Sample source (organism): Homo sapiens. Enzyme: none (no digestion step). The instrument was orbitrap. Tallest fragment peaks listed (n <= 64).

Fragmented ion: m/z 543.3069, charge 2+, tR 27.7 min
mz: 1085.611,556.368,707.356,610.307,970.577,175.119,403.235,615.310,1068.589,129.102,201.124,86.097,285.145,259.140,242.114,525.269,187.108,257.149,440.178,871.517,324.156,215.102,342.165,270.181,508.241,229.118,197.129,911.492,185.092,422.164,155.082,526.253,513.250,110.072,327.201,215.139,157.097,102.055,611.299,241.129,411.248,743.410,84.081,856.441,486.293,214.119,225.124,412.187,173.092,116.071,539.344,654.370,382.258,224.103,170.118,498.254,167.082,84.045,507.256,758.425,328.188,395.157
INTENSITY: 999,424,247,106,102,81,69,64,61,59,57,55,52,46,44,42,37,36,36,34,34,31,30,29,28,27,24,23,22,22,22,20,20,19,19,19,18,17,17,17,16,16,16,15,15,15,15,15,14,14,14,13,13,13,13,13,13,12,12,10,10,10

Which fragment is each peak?
prec at 1085.611, y4 at 556.368, y8 at 970.577, y1 at 175.119, imm. L/I at 86.097, a2 at 187.108, y7 at 871.517, b2 at 215.102, b8 at 911.492, imm. K-NH3 at 84.081, y4-NH3 at 539.344, y5-NH3 at 654.370, internal PRK at 382.258, y6 at 758.425, b3 at 328.188

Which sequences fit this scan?
DVLSDPRKR
Confidence in the match: 98%

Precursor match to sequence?
+0.3 ppm, based on a calculated m/z of 543.3067.

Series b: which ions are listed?
b2, b3 and b8.

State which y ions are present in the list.
y1, y4, y6, y7 and y8.